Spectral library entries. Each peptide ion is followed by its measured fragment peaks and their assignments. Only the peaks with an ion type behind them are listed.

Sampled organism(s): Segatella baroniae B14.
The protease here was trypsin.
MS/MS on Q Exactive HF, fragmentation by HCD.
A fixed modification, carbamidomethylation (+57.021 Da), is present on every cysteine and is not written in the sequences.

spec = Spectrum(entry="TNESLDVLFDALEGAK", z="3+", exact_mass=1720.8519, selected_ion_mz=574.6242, mz_array=[120.081, 129.102, 130.086, 147.113, 187.071, 201.124, 275.171, 404.214, 588.333, 660.283, 703.358, 759.345, 850.426, 963.517], intensity_array=[999, 249, 172, 167, 125, 123, 199, 161, 207, 150, 690, 184, 736, 139], ann=["imm. F", "y1-H2O", "y1-NH3", "y1", "int(DA)", "y2-NH3", "y3", "y4", "y6", "b6", "y7", "b7", "y8", "y9"])
Assignment confidence: 99%

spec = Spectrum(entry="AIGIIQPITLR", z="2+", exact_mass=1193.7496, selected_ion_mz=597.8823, mz_array=[84.045, 86.097, 101.071, 143.118, 157.133, 171.113, 175.119, 183.150, 185.128, 197.129, 199.180, 211.143, 215.139, 227.175, 242.150, 284.197, 327.238, 355.232, 389.252, 582.365, 727.446, 840.530, 953.616, 1010.635], intensity_array=[63, 999, 37, 203, 566, 65, 119, 42, 299, 36, 111, 38, 41, 49, 591, 93, 277, 241, 44, 56, 548, 922, 60, 636], ann=["imm. Q-NH3", "imm. L/I", "imm. Q", "int(IG-CO)", "a2", "int(IG)", "y1", "int(PI-CO)", "b2", "int(IT-H2O)", "int(II-CO)", "int(PI)", "int(IT)", "int(II)", "b3", "int(IGI)", "a4", "b4", "y3", "y5-NH3", "y6", "y7", "y8", "y9"])
Assignment confidence: 99%